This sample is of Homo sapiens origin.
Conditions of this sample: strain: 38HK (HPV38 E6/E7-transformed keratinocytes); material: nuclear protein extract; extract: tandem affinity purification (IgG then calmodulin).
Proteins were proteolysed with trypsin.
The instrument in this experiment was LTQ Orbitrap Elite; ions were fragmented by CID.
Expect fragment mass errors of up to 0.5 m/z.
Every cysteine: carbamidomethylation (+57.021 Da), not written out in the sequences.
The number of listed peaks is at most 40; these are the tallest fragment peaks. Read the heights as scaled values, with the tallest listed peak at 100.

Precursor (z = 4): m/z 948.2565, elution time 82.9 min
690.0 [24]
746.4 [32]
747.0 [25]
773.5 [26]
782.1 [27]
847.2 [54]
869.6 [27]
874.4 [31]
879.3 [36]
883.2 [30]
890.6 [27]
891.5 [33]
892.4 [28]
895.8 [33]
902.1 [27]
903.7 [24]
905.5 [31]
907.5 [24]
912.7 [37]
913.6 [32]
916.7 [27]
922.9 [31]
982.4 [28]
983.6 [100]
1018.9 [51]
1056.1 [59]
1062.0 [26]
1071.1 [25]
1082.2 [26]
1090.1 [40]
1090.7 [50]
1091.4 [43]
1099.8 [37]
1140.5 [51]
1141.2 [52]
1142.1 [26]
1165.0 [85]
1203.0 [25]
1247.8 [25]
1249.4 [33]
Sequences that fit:
#1 IANPVEGSSGR(+0.98)QVTITGSAASISLAQYLINARLSSEK (confidence 35%)
#2 IAN(+0.98)PVEGSSGRQVTITGSAASISLAQYLINARLSSEK (confidence 10%)
#3 IANPVEGSSGRQVTITGSAASISLAQYLINARLSSEK picked at isotope +1 (confidence 10%)
#4 IANPVEGSSGRQVTITGSAASISLAQYLIN(+0.98)ARLSSEK (confidence 10%)
Marked peaks under the best match:
- y16++, 903.7
- y18++, 982.4
- y20++, 1062.0
- y21++, 1090.1
- y22++, 1140.5
- y24++, 1247.8
- y34+++, 1165.0
- b26++, 1249.4
- b18-H2O++, 869.6
- y13++ or b15-H2O++, 747.0